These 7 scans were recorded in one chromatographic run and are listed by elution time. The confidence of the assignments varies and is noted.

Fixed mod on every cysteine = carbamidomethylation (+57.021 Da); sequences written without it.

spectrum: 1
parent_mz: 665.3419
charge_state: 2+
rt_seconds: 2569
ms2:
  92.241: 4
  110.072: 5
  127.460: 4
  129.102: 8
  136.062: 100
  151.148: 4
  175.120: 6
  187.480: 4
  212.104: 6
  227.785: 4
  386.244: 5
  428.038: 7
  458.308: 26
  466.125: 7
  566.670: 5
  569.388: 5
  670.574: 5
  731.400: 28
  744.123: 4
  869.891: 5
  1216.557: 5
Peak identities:
175.120	y_1
458.308	y_4
731.400	y_7
Peptide call: QENNLSADVALR (prob. 0.85); else anything else (prob. 0.15)
Calculated monoisotopic mass: 1328.6684 Da; Error: +0.6 ppm; Bond coverage: 3 of 11

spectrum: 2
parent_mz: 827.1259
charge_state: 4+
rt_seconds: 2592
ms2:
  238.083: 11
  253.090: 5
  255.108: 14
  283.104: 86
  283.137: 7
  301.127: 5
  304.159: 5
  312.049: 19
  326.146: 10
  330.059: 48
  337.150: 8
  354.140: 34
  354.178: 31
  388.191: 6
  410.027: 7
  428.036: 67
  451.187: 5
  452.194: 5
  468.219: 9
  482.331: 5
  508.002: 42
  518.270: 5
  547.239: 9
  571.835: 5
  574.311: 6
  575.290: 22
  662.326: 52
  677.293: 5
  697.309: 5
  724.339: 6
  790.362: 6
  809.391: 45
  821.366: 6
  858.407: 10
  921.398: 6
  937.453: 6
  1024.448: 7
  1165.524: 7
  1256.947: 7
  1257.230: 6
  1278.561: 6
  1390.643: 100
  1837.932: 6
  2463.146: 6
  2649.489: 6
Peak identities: none made
Peptide call: unknown

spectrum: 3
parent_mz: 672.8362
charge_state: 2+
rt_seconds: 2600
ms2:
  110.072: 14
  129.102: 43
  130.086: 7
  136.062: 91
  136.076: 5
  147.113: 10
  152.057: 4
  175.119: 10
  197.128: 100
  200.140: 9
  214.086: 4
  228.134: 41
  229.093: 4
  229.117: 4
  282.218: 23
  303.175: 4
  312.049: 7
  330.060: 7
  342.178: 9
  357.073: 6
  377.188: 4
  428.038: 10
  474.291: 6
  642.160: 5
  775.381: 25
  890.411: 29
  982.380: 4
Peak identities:
175.119	y_1
200.140	a_2
228.134	b_2
303.175	y_2
342.178	b_3
775.381	y_6
890.411	y_7
Peptide call: LNNIDATWNQR (prob. 0.90)
Calculated monoisotopic mass: 1343.6582 Da; Error: -0.3 ppm; Bond coverage: 6 of 10

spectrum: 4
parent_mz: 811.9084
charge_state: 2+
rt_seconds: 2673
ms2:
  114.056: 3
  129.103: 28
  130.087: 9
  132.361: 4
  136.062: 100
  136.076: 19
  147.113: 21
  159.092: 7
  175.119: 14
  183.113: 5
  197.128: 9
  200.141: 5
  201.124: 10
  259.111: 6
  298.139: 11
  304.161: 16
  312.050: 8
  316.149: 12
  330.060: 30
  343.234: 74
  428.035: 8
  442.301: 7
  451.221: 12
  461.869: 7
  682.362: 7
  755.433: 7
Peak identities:
129.103	y_1-H2O
130.087	y_1-NH3
136.076	immonium Y
147.113	y_1
183.113	b_2-H2O
201.124	b_2
298.139	b_3-H2O
316.149	b_3
343.234	y_3
442.301	y_4
Peptide call: VTDYLQM(+15.99)GQEVPVK (prob. 0.90)
Calculated monoisotopic mass: 1621.8022 Da; Error: +0.1 ppm; Bond coverage: 5 of 13

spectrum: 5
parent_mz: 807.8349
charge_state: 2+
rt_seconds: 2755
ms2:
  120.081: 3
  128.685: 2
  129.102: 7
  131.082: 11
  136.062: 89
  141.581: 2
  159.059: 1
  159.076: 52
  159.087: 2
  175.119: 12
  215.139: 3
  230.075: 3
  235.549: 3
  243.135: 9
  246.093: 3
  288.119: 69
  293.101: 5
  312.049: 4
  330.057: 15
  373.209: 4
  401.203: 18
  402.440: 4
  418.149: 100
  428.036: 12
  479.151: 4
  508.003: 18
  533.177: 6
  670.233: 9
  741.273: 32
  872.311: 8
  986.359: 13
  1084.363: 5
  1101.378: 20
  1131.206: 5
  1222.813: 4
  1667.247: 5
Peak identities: none made
Peptide call: none found

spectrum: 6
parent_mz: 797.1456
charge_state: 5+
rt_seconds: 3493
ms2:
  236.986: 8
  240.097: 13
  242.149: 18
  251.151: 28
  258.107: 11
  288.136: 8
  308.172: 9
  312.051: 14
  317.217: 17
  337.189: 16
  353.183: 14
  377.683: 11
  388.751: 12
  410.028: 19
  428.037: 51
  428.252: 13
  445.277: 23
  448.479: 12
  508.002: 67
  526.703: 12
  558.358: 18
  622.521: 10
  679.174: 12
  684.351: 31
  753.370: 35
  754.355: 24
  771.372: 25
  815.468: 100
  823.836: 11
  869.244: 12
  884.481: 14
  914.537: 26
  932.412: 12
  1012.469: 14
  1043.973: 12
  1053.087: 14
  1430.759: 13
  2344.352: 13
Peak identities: none made
Peptide call: no peptide assigned

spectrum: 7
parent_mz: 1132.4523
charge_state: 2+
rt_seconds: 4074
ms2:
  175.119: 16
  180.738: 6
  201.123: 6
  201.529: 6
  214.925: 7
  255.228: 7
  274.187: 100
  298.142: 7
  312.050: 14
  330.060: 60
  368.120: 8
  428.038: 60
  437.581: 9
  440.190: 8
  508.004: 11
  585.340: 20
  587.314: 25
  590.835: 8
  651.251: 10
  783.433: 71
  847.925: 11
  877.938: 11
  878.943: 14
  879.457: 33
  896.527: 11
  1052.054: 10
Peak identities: none made
Peptide call: unidentified

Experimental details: Digestion protease: trypsin.